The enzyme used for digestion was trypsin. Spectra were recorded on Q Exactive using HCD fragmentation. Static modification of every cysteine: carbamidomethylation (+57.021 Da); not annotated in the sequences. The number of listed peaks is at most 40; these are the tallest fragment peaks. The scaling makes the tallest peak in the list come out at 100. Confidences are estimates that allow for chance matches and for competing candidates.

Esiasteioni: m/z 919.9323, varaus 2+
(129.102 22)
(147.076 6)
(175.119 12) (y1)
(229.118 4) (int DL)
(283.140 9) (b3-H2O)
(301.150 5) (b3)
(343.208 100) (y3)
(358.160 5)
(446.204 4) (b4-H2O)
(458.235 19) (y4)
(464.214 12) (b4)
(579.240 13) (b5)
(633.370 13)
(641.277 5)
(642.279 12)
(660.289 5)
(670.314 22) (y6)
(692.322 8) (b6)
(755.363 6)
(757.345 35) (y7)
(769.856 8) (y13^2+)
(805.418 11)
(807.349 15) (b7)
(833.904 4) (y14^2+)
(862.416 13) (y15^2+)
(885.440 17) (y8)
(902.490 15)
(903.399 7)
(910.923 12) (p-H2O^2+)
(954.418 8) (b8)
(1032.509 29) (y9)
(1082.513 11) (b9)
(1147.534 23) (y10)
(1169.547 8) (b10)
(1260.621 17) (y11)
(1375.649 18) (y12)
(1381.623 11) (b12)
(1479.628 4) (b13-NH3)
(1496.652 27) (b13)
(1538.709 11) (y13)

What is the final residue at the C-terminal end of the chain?
Arginine (R).

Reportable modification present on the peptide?
Reportable modification: yes; deamidation on N1.

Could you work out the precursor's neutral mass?
The neutral mass is 1837.850 Da, from (m/z − 1.00728) × 2.

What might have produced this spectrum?
N[Deamidated]GKYDLDFKSPDDPAR
Certainty: firm